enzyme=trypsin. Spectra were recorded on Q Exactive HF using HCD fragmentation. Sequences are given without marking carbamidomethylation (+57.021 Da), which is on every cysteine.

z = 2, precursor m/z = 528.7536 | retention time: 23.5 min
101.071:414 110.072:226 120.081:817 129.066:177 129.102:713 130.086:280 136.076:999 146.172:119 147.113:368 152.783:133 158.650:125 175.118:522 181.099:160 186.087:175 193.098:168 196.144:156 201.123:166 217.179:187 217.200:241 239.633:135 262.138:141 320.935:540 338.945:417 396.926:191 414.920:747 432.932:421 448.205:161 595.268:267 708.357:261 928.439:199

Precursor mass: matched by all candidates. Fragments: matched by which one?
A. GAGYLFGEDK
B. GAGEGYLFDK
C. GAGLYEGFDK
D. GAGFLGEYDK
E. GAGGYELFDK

GAGYLFGEDK, candidate A. b and y ions matched in the spectrum: 8 for A, 5 for B, 6 for C, 5 for D and 5 for E.

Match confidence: 0.99
Fragment matches: a2 at 101.071, imm(F) at 120.081, b2 at 129.066, y1-H2O at 129.102, y1-NH3 at 130.086, imm(Y) at 136.076, y1 at 147.113, b3 at 186.087, y2 at 262.138, y4 at 448.205, y5 at 595.268, y6 at 708.357, y8 at 928.439